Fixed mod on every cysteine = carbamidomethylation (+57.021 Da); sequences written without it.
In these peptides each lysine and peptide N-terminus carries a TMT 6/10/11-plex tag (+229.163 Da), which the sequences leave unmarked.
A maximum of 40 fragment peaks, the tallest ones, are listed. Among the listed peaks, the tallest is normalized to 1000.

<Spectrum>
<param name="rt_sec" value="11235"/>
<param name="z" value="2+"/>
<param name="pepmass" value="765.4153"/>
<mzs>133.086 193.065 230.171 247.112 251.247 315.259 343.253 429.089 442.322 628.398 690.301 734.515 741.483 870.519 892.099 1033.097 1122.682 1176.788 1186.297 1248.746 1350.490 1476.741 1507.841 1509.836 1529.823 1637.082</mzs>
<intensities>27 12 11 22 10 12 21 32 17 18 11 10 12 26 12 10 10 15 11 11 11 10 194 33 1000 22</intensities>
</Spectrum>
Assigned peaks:
m/z 247.11: y2
m/z 343.25: b1
m/z 442.32: b2
m/z 628.40: b3
m/z 741.48: b4
m/z 870.52: b5
m/z 315.26: a1
m/z 1529.82: prec
m/z 230.17: whole tag
Ranked matches: {"LVWLETPTNPM": "fairly high"}
Modifications: only the fixed ones | Molecular formula: C68[13C]4H113N14[15N]O19S | Monoisotopic mass: 1528.8162 Da | Bond coverage: 6 of 10 | Source protein: Cystathionine gamma-lyase (A0A3Q2CUV2) | Location: 158-168

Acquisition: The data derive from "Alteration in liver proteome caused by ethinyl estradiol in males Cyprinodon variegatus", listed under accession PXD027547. Organism of origin: Cyprinodon variegatus. Liver proteins extracted in urea/thiourea/CHAPS by sonication, acetone precipitated, trypsin digested, TMT10-plex labelled, pooled, high-pH reversed-phase fractionated into 8 fractions; nanoLC (EASY-nLC) ESI-MS/MS on LTQ Orbitrap Elite. The sample: run type: fraction series; material: liver; sex: male; TMT mix: 5 ethinyl estradiol 100 ng/L pools and 5 solvent control (DMSO) pools; time: 7 days exposure. Proteins were digested with trypsin. Instrument = LTQ Orbitrap Elite.